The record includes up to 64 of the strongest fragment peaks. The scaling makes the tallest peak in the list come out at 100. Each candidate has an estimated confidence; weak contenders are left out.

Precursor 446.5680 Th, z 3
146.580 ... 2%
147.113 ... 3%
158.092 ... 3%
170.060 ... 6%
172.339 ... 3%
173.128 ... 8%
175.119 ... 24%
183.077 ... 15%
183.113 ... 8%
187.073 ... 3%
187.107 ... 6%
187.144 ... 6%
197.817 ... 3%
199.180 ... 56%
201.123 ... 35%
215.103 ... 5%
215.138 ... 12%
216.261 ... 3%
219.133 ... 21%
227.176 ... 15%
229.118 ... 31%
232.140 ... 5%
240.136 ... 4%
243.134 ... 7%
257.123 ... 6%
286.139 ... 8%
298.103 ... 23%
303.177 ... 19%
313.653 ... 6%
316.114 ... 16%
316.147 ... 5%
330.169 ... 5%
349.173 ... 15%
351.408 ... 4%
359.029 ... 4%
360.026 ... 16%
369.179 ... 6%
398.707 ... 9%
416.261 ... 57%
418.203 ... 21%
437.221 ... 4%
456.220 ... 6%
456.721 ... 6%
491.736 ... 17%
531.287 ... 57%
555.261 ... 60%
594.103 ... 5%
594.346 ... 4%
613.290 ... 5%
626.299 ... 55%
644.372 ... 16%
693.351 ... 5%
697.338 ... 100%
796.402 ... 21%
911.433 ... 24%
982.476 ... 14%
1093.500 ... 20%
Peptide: LLEADVAAHQDR
Confidence in the match: probable, 90%
Alternatives: none
Chemical formula: C56H92N18O20 | Precursor mass error: +6.5 ppm | Protein: Spectrin alpha chain, non-erythrocytic 1 (SPTAN1, Q13813) | Organism: Homo sapiens | Measured neutral mass: 1336.682 Da
What each peak is:
175.119,y(1)
418.203,y(3)
555.261,y(4)
626.299,y(5)
313.653,y(5)²⁺
697.338,y(6)
349.173,y(6)²⁺
796.402,y(7)
398.707,y(7)²⁺
911.433,y(8)
456.220,y(8)²⁺
982.476,y(9)
491.736,y(9)²⁺
227.176,b(2)
158.092,y(1)-NH3
1093.500,y(10)-H2O
199.180,a(2)
187.073,int(AD)
187.107,int(DV-CO)
215.103,int(DV)
215.138,int(LE-CO)
243.134,int(LE)
286.139,int(ADV)
298.103,int(EAD-H2O)
316.114,int(EAD)
456.721,y(8)²⁺ 13C

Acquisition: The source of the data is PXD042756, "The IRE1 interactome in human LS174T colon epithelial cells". The sample derives from Homo sapiens. The sample: strain: LS174T; material: colon epithelial cell line. The enzyme used for digestion was trypsin. The spectra were recorded on Q Exactive. Processing: isotope clusters collapsed and converted to charge 1; other peaks left as measured.